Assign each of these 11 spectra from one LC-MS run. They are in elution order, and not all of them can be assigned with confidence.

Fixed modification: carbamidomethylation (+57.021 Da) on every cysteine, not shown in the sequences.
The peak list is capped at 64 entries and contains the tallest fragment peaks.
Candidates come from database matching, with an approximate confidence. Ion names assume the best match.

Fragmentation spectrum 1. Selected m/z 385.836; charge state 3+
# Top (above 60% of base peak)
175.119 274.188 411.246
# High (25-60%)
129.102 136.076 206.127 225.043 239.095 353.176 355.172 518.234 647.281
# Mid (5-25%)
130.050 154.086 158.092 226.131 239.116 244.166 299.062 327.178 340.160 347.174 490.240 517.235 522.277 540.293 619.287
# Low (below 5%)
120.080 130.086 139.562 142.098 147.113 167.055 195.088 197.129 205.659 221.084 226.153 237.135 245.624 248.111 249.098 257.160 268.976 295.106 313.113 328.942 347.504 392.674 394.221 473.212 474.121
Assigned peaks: y1 (175.119); y2 (274.188); y3 (411.246); y3(2+) (206.127); y4 (540.293); y1-NH3 (158.092); y2-NH3 (257.160); y3-NH3 (394.221); y4-H2O (522.277); b2-H3PO4 (226.131); b3-H3PO4 (355.172); b4-H3PO4 (518.234); b5-H3PO4 (647.281); b6-H3PO4(2+) (392.674); p-H3PO4(3+) (353.176); int(HV) (237.135); Imm-Y (136.076)
Proposed peptides:
1. S[+79.9663]REYEHVR (0.99)
Modifications: phosphorylation on S1
Elemental formula: C45H71N16O18P
Theoretical neutral mass: 1154.4870 Da
Backbone bonds with an ion: 4 of 7
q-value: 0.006
Protein: Serine/threonine-protein kinase 10 (Stk10, O55098)
Taxon: Mus musculus
Precursor neutral mass: 1154.486 Da
Residues whose order the peaks leave open: S1-Y4

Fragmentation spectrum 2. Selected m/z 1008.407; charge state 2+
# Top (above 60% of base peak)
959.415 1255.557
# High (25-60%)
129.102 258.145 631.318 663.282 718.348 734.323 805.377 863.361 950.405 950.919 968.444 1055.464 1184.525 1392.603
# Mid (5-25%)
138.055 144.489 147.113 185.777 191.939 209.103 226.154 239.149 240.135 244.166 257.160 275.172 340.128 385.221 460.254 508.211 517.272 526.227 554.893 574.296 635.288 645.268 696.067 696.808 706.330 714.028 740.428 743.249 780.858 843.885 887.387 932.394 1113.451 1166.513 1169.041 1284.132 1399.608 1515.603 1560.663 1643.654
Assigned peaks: y1 (147.113); y2 (275.172); y4 (460.254); y5 (517.272); y6 (574.296); y7 (631.318); y8 (718.348); y9 (805.377); y10 (968.444); y11 (1055.464); y12 (1184.525); y13 (1255.557); y14 (1392.603); y14(2+) (696.808); y16(2+) (780.858); y1-H2O (129.102); y2-H2O (257.160); y2-NH3 (258.145); y3-H2O (385.221); y12-H2O (1166.513); y18-H3PO4(2+) (843.885); y19-H3PO4(2+) (887.387); b7-H3PO4 (526.227); b8-H3PO4 (663.282); b8-H2O (743.249); b9-H3PO4 (734.323); b10-H3PO4 (863.361); b11-H3PO4 (950.405); b12-H3PO4 (1113.451); b18-H3PO4 (1515.603); b19-H3PO4 (1643.654); p-H3PO4(2+) (959.415); int(AH) (209.103)
Proposed peptides:
1. GSSGS[+79.9663]PAHAESYSSGGGGQQK (0.85)
2. GSS[+79.9663]GSPAHAESYSSGGGGQQK (0.10)
Too few site-determining ions to place the modification firmly.
Modifications: phosphorylation on S5
Elemental formula: C77H119N26O36P
Theoretical neutral mass: 2014.8018 Da
Backbone bonds with an ion: 14 of 20
Protein: Fos-related antigen 2 (Fosl2, P47930)
Taxon: Mus musculus
Precursor neutral mass: 2014.799 Da
Residues whose order the peaks leave open: G1-S5, P6-A7, G18-Q19

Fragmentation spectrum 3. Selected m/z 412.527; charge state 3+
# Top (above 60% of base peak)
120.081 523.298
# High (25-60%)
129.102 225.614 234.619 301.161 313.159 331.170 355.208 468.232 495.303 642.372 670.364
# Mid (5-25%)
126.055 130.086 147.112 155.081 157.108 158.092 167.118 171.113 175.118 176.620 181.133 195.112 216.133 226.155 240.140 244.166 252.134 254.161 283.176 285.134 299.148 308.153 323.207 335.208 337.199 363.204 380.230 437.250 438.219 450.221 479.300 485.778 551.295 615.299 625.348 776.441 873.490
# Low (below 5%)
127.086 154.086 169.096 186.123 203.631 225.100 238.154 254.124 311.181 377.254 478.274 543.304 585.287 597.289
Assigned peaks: y1 (175.118); b2 (254.161); b3 (355.208); b5 (523.298); b6 (670.364); y1-H2O (157.108); y1-NH3 (158.092); y3-H3PO4 (331.170); y4-H3PO4 (468.232); y4-H3PO4(2+) (234.619); y5-H3PO4 (615.299); y5-H3PO4(2+) (308.153); b3-H2O (337.199); a5 (495.303); a6 (642.372); int(PA) (169.096); int(HS) (225.100); int(FH) (285.134); Imm-F (120.081)
Proposed peptides:
1. RPTPAFHSS[+79.9663]R (0.60)
2. RPTPAFHS[+79.9663]SR (0.40)
Too few site-determining ions to place the modification firmly.
Protein: Microtubule-actin cross-linking factor 1, isoforms 6/7 (Macf1, Q69ZZ9)
Taxon: Mus musculus
Precursor neutral mass: 1234.559 Da

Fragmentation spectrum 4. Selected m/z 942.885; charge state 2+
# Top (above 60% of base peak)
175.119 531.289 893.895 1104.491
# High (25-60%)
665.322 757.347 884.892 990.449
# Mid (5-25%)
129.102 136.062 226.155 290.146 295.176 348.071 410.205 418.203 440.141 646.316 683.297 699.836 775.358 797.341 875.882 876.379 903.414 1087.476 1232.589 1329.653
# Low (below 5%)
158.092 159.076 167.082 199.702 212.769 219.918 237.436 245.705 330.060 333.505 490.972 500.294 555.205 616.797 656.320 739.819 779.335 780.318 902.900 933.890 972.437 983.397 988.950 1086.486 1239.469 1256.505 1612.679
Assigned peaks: y1 (175.119); y2 (290.146); y3 (418.203); y4 (531.289); y5 (646.316); y6 (775.358); y7 (903.414); y8 (990.449); y9 (1104.491); y10 (1232.589); y10(2+) (616.797); y11(2+) (665.322); b2 (159.076); y1-NH3 (158.092); y6-H2O (757.347); y8-H2O (972.437); y9-H2O (1086.486); y11-H2O(2+) (656.320); y12-H3PO4(2+) (699.836); y12-H2O(2+) (739.819); b6-H3PO4 (555.205); b7-H3PO4 (683.297); b8-H3PO4 (797.341); b12-H3PO4 (1256.505); b15-H3PO4 (1612.679); p-H3PO4(2+) (893.895); int(PK) (226.155)
Proposed peptides:
1. GTDDS[+79.9663]PKNSQEDLQDR (0.99)
Modifications: phosphorylation on S5
Elemental formula: C70H114N23O36P
Theoretical neutral mass: 1883.7534 Da
Backbone bonds with an ion: 12 of 15
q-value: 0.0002
Precursor neutral mass: 1883.755 Da
Residues whose order the peaks leave open: G1-T2, D3-S5

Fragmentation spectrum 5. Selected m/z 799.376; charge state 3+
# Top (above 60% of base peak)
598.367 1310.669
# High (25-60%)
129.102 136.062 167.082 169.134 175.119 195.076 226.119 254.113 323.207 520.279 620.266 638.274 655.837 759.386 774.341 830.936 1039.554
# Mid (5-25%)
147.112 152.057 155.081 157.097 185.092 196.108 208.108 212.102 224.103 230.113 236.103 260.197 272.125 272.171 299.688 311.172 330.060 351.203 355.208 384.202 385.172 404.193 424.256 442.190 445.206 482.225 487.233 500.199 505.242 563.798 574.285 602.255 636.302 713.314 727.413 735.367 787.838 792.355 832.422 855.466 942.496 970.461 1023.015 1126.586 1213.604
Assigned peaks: y1 (175.119); y5 (598.367); y5(2+) (299.688); y6 (727.413); y7 (855.466); y8 (942.496); y9 (1039.554); y9(2+) (520.279); y10 (1126.586); y10(2+) (563.798); y11 (1213.604); y12 (1310.669); y12(2+) (655.837); y16(2+) (830.936); y20(2+) (1023.015); y6-H2O(2+) (355.208); b3-H3PO4 (254.113); b7-H3PO4 (638.274); b9-H3PO4 (792.355); int(PG) (155.081); int(PS-CO) (157.097); int(PS-H2O) (167.082); int(PS) (185.092); int(PSS) (272.125); int(PGPV) (351.203); int(PATD) (385.172); int(PPTK) (424.256); int(PSQE) (442.190); int(PPATD) (482.225); int(PSQEPP) (636.302)
Proposed peptides:
1. SS[+79.9663]PPATDPGPVPSSPSQEPPTKR (0.65)
2. S[+79.9663]SPPATDPGPVPSSPSQEPPTKR (0.25)
3. SSPPAT[+79.9663]DPGPVPSSPSQEPPTKR (0.05)
Too few site-determining ions to place the modification firmly.
Protein: UBX domain-containing protein 1 (Ubxn1, Q922Y1)
Taxon: Mus musculus
Precursor neutral mass: 2395.106 Da

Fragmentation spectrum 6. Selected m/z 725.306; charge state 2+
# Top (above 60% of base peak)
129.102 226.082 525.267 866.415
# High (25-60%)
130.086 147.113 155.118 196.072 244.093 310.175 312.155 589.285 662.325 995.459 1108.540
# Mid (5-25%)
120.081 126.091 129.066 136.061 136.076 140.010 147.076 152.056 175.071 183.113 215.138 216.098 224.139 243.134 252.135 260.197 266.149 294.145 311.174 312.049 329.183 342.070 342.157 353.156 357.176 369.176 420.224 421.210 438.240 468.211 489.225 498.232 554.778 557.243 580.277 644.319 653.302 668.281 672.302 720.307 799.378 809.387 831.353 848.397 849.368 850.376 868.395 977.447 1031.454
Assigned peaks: y1 (147.113); y2 (310.175); y4 (525.267); y5 (662.325); y6 (809.387); y7 (866.415); y8 (995.459); y8(2+) (498.232); y9 (1108.540); y9(2+) (554.778); b2 (175.071); b3 (342.070); y1-H2O (129.102); y1-NH3 (130.086); y3-H2O (420.224); y3-NH3 (421.210); y5-H2O (644.319); y7-H2O (848.397); y8-H2O (977.447); y8-H2O(2+) (489.225); y10-H3PO4(2+) (589.285); b3-H3PO4 (244.093); b4-H3PO4 (357.176); a2 (147.076); int(LE-CO) (215.138); int(SQ) (216.098); int(LE) (243.134); int(GFH) (342.157); int(HSQ) (353.156); Imm-F (120.081); Imm-Y (136.076)
Proposed peptides:
1. SSS[+79.9663]LEGFHSQYK (0.99)
Modifications: phosphorylation on S3
Elemental formula: C60H89N16O24P
Theoretical neutral mass: 1448.5973 Da
Backbone bonds with an ion: 9 of 11
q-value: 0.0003
Protein: GRB2-associated-binding protein 1 (Gab1, Q9QYY0)
Taxon: Mus musculus
Precursor neutral mass: 1448.597 Da
Residues whose order the peaks leave open: S9-Q10

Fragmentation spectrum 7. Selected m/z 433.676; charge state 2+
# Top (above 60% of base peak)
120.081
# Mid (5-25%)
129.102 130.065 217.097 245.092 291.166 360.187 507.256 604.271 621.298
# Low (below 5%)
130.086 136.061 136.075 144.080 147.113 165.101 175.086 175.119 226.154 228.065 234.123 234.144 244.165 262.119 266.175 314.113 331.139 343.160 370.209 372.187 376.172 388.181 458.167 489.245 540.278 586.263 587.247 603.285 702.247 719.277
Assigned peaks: y1 (147.113); y2 (234.144); y3 (291.166); y4 (458.167); y6 (719.277); b2 (262.119); y1-H2O (129.102); y1-NH3 (130.086); y4-H3PO4 (360.187); y5-H3PO4 (507.256); y6-H3PO4 (621.298); y6-NH3 (702.247); b2-NH3 (245.092); a2 (234.123); Imm-F (120.081)
Proposed peptides:
1. FNFS[+79.9663]GSK (0.99)
Modifications: phosphorylation on S4
Elemental formula: C36H52N9O14P
Theoretical neutral mass: 865.3371 Da
Backbone bonds with an ion: 6 of 6
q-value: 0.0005
Protein: AHNAK nucleoprotein (Ahnak, E9Q616)
Taxon: Mus musculus
Precursor neutral mass: 865.337 Da
Residues whose order the peaks leave open: none

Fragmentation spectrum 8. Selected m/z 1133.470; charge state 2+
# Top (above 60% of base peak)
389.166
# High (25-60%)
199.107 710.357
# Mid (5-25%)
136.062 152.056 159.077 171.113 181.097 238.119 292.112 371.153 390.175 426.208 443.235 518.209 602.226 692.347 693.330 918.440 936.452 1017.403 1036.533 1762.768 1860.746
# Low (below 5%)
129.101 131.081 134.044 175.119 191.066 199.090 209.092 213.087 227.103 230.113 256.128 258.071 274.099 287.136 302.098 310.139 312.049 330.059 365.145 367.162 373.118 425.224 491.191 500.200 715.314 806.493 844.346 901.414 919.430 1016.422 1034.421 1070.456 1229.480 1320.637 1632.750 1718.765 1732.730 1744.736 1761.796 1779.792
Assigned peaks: y1 (134.044); y2 (191.066); y3 (292.112); y4 (389.166); y5 (518.209); b3 (287.136); b4 (443.235); b9 (1034.421); y3-H2O (274.099); y4-H2O (371.153); y5-H2O (500.200); b4-H2O (425.224); b4-NH3 (426.208); b7-H3PO4 (710.357); b9-H3PO4 (936.452); b9-H2O (1016.422); b9-NH3 (1017.403); b11-NH3 (1229.480); b16-H3PO4 (1779.792); b16-NH3 (1860.746); int(SA-CO) (131.081); int(SA) (159.077); int(PT-CO) (171.113); int(PT-H2O) (181.097); int(PT) (199.107); int(PE-H2O) (209.092); int(PD) (213.087); int(PE) (227.103); int(TQ) (230.113); int(PTG-H2O) (238.119); int(PTG) (256.128); int(PDC) (373.118); int(PDCTQ) (602.226)
Proposed peptides:
1. QSARPST[+79.9663]PEPDCTQLEPTGD (0.55)
2. QSARPS[+79.9663]TPEPDCTQLEPTGD (0.35)
Too few site-determining ions to place the modification firmly.
Protein: TBC1 domain family member 1 (Tbc1d1, Q60949)
Taxon: Mus musculus
Precursor neutral mass: 2264.925 Da

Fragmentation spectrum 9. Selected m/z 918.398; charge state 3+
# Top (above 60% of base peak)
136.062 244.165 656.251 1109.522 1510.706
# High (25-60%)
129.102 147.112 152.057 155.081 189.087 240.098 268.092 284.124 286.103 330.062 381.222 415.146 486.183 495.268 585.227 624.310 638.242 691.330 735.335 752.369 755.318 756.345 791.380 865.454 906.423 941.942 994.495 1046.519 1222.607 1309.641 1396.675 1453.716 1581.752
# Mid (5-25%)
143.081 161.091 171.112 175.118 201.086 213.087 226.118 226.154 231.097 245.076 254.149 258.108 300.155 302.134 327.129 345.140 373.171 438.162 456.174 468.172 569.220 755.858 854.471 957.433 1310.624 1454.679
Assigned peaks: y1 (147.112); y2 (244.165); y3 (381.222); y4 (495.268); y5 (624.310); y6 (752.369); y7 (865.454); y8 (994.495); y9 (1109.522); y10 (1222.607); y11 (1309.641); y12 (1396.675); y14 (1510.706); y14(2+) (755.858); y15 (1581.752); y15(2+) (791.380); y17(2+) (906.423); y18(2+) (941.942); b2 (189.087); y1-H2O (129.102); y2-H2O (226.154); b3-H3PO4 (258.108); b4-H3PO4 (345.140); a2 (161.091); int(AV) (171.112); int(EA) (201.086); int(TE-H2O) (213.087); int(TE) (231.097); int(DE) (245.076); int(ATE-H2O) (284.124); int(EAV) (300.155); int(ATE) (302.134); int(ATEA) (373.171)
Proposed peptides:
1. STS[+79.9663]SEEAVATEAGGSSLDELQENHPK (0.60)
2. STSS[+79.9663]EEAVATEAGGSSLDELQENHPK (0.35)
Too few site-determining ions to place the modification firmly.
Protein: Unconventional prefoldin RPB5 interactor (Uri1, Q3TLD5)
Taxon: Mus musculus
Precursor neutral mass: 2752.172 Da

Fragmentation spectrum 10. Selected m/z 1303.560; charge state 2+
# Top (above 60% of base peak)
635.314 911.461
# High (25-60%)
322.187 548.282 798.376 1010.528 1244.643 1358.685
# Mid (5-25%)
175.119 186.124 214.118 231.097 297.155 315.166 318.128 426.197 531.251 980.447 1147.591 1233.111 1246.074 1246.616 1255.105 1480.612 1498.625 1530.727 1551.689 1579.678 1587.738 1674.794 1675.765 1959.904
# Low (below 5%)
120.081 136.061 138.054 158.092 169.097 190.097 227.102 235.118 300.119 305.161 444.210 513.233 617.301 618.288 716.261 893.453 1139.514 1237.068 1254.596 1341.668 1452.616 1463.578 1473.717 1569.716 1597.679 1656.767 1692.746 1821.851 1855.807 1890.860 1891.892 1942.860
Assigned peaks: y1 (175.119); y2 (322.187); y4 (548.282); y5 (635.314); y6 (798.376); y7 (911.461); y8 (1010.528); y9 (1147.591); y10 (1244.643); y11 (1358.685); y12 (1473.717); y13 (1530.727); y15 (1674.794); y16 (1821.851); b2 (214.118); b3 (315.166); b4 (444.210); y1-NH3 (158.092); y2-NH3 (305.161); y4-NH3 (531.251); y5-H2O (617.301); y5-NH3 (618.288); y7-H2O (893.453); y11-NH3 (1341.668); y15-H2O (1656.767); y17-H2O (1890.860); b3-H2O (297.155); b4-H2O (426.197); b5-H3PO4 (513.233); b15-H3PO4 (1498.625); b16-H3PO4 (1597.679); a2 (186.124); int(PE) (227.102); int(TE) (231.097); int(PH) (235.118); Imm-F (120.081)
Proposed peptides:
1. NVTES[+79.9663]SSFSGGDNPHVLYSPEFR (0.40)
2. NVTESSS[+79.9663]FSGGDNPHVLYSPEFR (0.35)
3. NVTESS[+79.9663]SFSGGDNPHVLYSPEFR (0.25)
Too few site-determining ions to place the modification firmly.
Protein: Myelin-associated glycoprotein (Mag, P20917)
Taxon: Mus musculus
Precursor neutral mass: 2605.105 Da

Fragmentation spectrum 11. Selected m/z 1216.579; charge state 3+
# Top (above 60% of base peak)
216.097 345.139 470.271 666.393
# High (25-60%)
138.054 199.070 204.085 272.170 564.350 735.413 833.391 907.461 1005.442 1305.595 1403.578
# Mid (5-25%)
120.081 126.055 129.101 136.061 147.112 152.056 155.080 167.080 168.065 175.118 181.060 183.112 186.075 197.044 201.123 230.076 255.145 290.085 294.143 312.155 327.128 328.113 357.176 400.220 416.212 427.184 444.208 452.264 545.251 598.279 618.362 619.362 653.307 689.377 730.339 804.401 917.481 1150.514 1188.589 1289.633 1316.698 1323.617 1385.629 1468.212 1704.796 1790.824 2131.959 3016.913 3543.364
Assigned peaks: y1 (175.118); y2 (272.170); y4 (470.271); y6 (666.393); y7 (833.391); y9 (1005.442); y13 (1403.578); b2 (216.097); b3 (345.139); b4 (444.208); b5 (545.251); b8 (730.339); y2-NH3 (255.145); y4-H2O (452.264); y7-H3PO4 (735.413); y9-H3PO4 (907.461); y13-H3PO4 (1305.595); y13-H3PO4(2+) (653.307); b2-NH3 (199.070); b3-H2O (327.128); b3-NH3 (328.113); b4-NH3 (427.184); b6-H2O (598.279); a4 (416.212); int(GP) (155.080); int(VT-H2O) (183.112); int(VT) (201.123); int(QEV) (357.176)
Proposed peptides:
1. SQEVTAGGILGPGNHLLDSPSLTPGEDGDS[+79.9663]PVPTPR (0.90)
Modifications: phosphorylation on S30
Elemental formula: C152H244N43O59P
Theoretical neutral mass: 3646.7152 Da
Backbone bonds with an ion: 12 of 35
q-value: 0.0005
Protein: Chromodomain-helicase-DNA-binding protein 8 (Chd8, Q09XV5)
Taxon: Mus musculus
Precursor neutral mass: 3646.715 Da
Residues whose order the peaks leave open: S1-Q2, A6-G8, I9-T23, P24-D27, G28-D29, P31-V32, P33-T34

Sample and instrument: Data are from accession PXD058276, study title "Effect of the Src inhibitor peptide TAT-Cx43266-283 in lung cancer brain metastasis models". Source organism: Mus musculus. Sample details: extract: phosphopeptides (titanium dioxide enrichment). Protease for the digest: trypsin. For these measurements the instrument was Q Exactive.